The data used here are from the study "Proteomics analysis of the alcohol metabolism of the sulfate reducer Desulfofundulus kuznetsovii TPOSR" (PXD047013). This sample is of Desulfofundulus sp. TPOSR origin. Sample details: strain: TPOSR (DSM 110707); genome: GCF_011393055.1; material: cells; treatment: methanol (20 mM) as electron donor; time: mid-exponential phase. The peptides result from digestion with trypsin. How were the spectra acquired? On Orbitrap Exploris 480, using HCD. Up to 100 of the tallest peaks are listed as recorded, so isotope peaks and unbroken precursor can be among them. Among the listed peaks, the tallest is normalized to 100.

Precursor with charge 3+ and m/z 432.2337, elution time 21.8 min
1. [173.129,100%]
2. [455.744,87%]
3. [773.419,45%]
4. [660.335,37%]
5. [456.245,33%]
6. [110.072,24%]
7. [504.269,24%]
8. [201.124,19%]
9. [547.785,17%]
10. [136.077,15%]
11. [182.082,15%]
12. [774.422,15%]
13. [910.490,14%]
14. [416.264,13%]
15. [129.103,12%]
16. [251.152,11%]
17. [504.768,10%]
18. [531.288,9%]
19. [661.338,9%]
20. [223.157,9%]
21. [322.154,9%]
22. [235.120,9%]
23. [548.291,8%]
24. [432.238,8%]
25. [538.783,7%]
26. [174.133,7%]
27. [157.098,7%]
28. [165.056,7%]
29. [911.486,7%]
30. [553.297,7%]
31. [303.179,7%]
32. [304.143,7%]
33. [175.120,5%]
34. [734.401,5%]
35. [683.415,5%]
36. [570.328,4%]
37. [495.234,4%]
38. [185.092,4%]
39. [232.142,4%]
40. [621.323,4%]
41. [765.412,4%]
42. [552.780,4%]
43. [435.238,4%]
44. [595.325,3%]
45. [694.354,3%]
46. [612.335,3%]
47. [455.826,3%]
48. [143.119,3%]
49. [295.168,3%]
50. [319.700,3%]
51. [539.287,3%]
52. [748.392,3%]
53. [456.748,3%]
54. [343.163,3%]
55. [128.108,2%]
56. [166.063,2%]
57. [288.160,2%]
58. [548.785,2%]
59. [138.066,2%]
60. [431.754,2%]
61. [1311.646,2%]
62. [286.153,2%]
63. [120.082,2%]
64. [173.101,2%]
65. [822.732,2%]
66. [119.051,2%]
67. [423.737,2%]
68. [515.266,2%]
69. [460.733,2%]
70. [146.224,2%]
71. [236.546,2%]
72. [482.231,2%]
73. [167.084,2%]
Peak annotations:
175.120,y1
232.142,y2
303.179,y3
416.264,y4
531.288,y5
660.335,y6
773.419,y7
455.744,y8++
504.269,y9++
547.785,y10++
201.124,b2
288.160,b3
286.153,y3-NH3
322.154,y6-NH3++
538.783,y10-H2O++
595.325,y11-H2O++
173.129,a2
157.098,SP-CO internal
167.084,SP-H2O internal
185.092,SP internal
223.157,HL-CO internal
235.120,PH internal
251.152,HL internal
435.238,LSPH internal
110.072,H immonium
174.133,a2 13C
456.245,y8++ 13C
456.748,y8++ 13C2
504.768,y9++ 13C
539.287,y10-H2O++ 13C
548.291,y10++ 13C
661.338,y6 13C
774.422,y7 13C
Leading candidate: SLSPHLEDLAGR
Estimated confidence: high
Theoretical neutral mass: 1293.6677 Da
Precursor error: +8.9 ppm
Matched intensity: 75%
Bonds covered: 10 of 11
From protein: Multimeric flavodoxin WrbA (SAMN02745219_00671, A0A1M6CGB7)
Location: 104-115
Precursor neutral mass: 1293.679 Da
Peptide ends: one end was not made by the enzyme
Residues the ladder does not order: S1-L2